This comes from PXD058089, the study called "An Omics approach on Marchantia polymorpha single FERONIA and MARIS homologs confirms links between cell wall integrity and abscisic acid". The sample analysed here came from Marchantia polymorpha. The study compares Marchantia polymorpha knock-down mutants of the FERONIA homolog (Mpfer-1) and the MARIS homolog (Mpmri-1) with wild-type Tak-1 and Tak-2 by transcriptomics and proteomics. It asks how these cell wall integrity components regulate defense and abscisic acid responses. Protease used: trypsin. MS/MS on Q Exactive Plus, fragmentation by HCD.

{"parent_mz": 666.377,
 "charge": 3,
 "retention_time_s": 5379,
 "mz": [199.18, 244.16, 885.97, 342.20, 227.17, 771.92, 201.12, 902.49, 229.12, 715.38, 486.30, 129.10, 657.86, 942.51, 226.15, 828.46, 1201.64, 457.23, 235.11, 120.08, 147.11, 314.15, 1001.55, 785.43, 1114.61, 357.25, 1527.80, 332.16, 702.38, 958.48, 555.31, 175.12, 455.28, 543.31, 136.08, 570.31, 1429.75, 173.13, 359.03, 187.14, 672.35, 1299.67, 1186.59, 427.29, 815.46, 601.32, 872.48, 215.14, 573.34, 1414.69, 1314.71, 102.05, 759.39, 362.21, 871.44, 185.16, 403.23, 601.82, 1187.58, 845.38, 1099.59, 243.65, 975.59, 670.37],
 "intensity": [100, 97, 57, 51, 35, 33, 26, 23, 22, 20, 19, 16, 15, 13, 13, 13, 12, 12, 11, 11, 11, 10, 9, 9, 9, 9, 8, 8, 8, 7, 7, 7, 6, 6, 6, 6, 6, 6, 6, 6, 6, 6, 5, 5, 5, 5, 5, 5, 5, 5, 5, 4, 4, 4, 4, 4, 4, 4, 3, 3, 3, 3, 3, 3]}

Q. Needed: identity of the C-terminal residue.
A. K (lysine).

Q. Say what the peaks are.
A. 147.11 [y1+ +K], 244.16 [y2+ +P], 357.25 [y3+ +I], 543.31 [y5+ +GE], 672.35 [y6+ +E], 785.43 [y7+ +L], 1114.61 [y10+ +SNK], 1201.64 [y11+ +S], 601.32 [y11++], 1314.71 [y12+ +L], 657.86 [y12++], 1429.75 [y13+ +D], 715.38 [y13++], 771.92 [y14++ +L], 828.46 [y15++ +I], 885.97 [y16++ +D], 942.51 [y17++ +L], 227.17 [b2+ +LL], 342.20 [b3+ +D], 455.28 [b4+ +I], 129.10 [y1-H2O+], 226.15 [y2-H2O+], 199.18 [a2+], 427.29 [a4+], 173.13 [internal-LS-CO], 201.12 [internal-LS], 229.12 [internal-LD], 457.23 [internal-DILD], 102.05 [immonium E]

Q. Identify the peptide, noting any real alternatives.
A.
1) LLDILDLSSNKLEGEIPK (99%)

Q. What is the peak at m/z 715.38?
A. At m/z 715.38 the ion is y13++, which denotes the last 13 residues (DLSSNKLEGEIPK), charge 2+.

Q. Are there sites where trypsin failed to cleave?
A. The peptide has 1, after K11.

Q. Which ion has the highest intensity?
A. That's a2+ at m/z 199.18, in other words the first 2 residues (LL), charge 1+, minus CO.